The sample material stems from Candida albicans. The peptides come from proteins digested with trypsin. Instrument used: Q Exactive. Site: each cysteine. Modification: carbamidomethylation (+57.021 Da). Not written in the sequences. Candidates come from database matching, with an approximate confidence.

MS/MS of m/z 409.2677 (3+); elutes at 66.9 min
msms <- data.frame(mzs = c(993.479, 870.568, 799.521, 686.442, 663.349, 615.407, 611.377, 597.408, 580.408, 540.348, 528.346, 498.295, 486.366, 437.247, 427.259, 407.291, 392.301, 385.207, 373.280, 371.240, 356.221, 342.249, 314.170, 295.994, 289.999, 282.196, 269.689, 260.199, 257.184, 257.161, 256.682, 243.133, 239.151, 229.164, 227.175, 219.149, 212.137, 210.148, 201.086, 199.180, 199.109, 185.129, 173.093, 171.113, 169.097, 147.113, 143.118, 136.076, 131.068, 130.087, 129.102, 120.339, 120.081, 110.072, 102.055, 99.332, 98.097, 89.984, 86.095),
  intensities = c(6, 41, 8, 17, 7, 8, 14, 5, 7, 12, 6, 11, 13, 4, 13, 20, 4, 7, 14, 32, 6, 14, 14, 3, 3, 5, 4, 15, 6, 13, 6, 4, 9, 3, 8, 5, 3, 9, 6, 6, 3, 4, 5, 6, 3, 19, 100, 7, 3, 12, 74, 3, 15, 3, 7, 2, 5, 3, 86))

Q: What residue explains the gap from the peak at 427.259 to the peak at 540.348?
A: Subtraction gives 113.089, which matches the residue mass of leucine or isoleucine (L/I) (113.084).

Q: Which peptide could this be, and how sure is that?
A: GIGKAIAEILLK - 0.99

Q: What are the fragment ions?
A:
m/z 86.095: immonium L/I
m/z 102.055: immonium E
m/z 129.102: y1-H2O+
m/z 130.087: y1-NH3+
m/z 143.118: a2+
m/z 147.113: y1+
m/z 171.113: b2+
m/z 173.093: AE-CO internal
m/z 185.129: AI internal
m/z 199.180: IL-CO internal
m/z 201.086: AE internal
m/z 227.175: IL internal
m/z 243.133: EI internal
m/z 257.161: GKA internal
m/z 260.199: y2+
m/z 314.170: IAE internal
m/z 373.280: y3+
m/z 385.207: AIAE internal
m/z 427.259: b5+
m/z 486.366: y4+
m/z 528.346: y10++
m/z 540.348: b6+
m/z 597.408: y5-H2O+
m/z 611.377: b7+
m/z 615.407: y5+
m/z 686.442: y6+
m/z 799.521: y7+
m/z 870.568: y8+

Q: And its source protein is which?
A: Fma1p (FMA1, A0A1D8PDA4), residues 13 to 24.

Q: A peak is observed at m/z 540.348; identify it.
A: The peak at m/z 540.348 comes from b6+, that is, the first 6 residues (GIGKAI), charge 1+.

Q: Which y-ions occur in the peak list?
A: y1, y2, y3, y4, y5, y6, y7, y8 and y10.

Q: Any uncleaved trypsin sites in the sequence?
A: The number of missed sites is 1: after K4.